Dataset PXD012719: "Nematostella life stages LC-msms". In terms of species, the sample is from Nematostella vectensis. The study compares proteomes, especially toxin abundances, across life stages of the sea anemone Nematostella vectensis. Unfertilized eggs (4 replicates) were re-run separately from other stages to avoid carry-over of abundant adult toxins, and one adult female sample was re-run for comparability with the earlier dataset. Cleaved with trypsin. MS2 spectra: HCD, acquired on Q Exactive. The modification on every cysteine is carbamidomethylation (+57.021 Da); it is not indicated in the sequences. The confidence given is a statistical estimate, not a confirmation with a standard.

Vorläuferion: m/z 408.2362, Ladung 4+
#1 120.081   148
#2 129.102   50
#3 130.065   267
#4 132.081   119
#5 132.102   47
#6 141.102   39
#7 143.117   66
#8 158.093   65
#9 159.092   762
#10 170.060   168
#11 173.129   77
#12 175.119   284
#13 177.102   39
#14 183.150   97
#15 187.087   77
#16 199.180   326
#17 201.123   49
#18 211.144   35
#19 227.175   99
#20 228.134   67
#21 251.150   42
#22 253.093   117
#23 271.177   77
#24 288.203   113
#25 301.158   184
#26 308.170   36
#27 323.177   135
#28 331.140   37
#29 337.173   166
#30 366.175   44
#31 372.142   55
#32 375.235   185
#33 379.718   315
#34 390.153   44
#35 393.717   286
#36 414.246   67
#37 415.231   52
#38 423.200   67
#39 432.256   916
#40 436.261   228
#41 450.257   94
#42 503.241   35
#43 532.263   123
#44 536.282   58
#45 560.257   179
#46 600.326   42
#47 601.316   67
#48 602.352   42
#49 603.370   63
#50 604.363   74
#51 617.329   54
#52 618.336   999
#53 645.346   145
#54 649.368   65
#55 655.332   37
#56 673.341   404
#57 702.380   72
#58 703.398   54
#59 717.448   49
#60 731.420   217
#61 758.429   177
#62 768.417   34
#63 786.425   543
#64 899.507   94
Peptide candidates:
- ILGLHDHIIWGSLR (very strong, 99%)
PTMs: none
Formula: C76H120N22O18
Monoisotopic mass: 1628.9151 Da
Intensity explained: 65%
Species: Nematostella vectensis
Termini: one end was not made by the enzyme
Fragment matches: 158.093 is y(1)-NH3; 159.092 is W immonium; 173.129 is int SL-CO; 175.119 is y(1); 199.180 is a(2); 201.123 is int SL; 227.175 is b(2); 251.150 is int LH; 253.093 is int HD; 271.177 is y(2)-NH3; 288.203 is y(2); 301.158 is y(5)-NH3(2+); 308.170 is int GLH; 331.140 is int WGS; 366.175 is int LHD; 375.235 is y(3); 390.153 is int HDH; 393.717 is b(7)(2+); 414.246 is y(4)-H2O; 415.231 is y(4)-NH3; 423.200 is int GLHD; 432.256 is y(4); 450.257 is b(8)(2+); 600.326 is y(5)-H2O; 617.329 is y(10)(2+); 618.336 is y(5); 649.368 is b(6); 702.380 is y(12)(2+); 731.420 is y(6); 758.429 is a(7); 768.417 is b(7)-H2O; 786.425 is b(7); 899.507 is b(8)